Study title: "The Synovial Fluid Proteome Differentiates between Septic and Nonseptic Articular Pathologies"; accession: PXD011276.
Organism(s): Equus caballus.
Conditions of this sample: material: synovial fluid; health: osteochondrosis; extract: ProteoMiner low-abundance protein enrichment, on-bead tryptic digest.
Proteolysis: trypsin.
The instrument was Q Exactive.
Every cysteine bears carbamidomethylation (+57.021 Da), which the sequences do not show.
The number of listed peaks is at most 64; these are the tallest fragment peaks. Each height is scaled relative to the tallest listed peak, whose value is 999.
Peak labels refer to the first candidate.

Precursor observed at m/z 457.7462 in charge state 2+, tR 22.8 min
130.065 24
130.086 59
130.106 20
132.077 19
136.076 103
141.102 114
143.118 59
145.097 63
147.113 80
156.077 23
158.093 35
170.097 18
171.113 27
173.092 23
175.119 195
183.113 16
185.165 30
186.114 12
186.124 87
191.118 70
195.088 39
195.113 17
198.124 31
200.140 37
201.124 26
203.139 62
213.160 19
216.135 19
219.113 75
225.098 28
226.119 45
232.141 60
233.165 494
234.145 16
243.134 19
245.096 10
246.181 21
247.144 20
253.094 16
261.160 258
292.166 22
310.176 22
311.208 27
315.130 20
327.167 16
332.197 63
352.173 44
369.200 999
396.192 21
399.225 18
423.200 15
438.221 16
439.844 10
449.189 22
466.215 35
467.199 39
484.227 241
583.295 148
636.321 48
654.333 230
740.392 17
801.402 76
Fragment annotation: 175.119: y1 +R, 232.141: y2 +G, 369.200: y3 +H, 484.227: y4 +N[Deamidated], 583.295: y5 +V, 654.333: y6 +A, 801.402: y7 +F, 261.160: b2 +IF, 332.197: b3 +A, 158.093: y1-NH3, 352.173: y3-NH3, 466.215: y4-H2O, 467.199: y4-NH3, 233.165: a2, 143.118: int. AV-CO, 171.113: int. AV, 191.118: int. FA-CO, 195.088: int. HG, 219.113: int. FA, 225.098: int. N[Deamidated]H-CO, 253.094: int. N[Deamidated]H, 423.200: int. AVN[Deamidated]H
Top candidate: IFAVN[Deamidated]HGR (99%)
Modified residues: deamidation on N5
Elemental formula: C41H63N13O11
Calculated mass: 913.4770 Da
Backbone bonds with an ion: 7 of 7
Protein match: Fibronectin (FN1, Q28377)
Position in protein: 977-984